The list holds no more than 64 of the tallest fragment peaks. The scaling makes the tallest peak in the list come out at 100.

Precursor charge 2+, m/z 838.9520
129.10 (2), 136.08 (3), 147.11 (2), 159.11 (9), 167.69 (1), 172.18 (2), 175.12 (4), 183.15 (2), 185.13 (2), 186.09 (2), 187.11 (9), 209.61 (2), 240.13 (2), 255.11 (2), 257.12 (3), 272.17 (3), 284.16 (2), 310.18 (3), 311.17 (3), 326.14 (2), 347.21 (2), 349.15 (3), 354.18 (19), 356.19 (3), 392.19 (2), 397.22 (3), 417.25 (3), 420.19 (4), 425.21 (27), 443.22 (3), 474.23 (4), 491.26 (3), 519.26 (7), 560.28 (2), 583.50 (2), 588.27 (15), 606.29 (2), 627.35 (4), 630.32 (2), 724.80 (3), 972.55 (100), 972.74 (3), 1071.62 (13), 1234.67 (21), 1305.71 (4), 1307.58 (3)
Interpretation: SVAGGAYVPSTVAAVTAR
Posterior probability: 0.90
Theoretical neutral mass: 1675.8893 Da; Intensity explained: 77%; Cleavages seen: 7 of 17; Measured neutral mass: 1675.889 Da; Residues the ladder does not order: S1-V2, A3-G5, P9-V15, T16-A17
Peak identities:
136.08 imm Y
159.11 a2
175.12 y1
186.09 AGG internal
187.11 b2
240.13 b3-18
257.12 AGGA internal
284.16 VPS internal
347.21 y3
349.15 GGAY internal
354.18 b5-18
425.21 b6-18
443.22 b6
588.27 b7-18
606.29 b7
972.55 y10
1071.62 y11
1234.67 y12
1305.71 y13

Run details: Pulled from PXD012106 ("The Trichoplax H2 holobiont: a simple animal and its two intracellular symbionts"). The sample derives from Trichoplax sp. H2. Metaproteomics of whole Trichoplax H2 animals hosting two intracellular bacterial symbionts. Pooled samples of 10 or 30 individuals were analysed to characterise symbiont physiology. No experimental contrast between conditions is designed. Conditions of this sample: material: whole animals. Digested with trypsin. The instrument in this experiment was Q Exactive; ions were fragmented by HCD.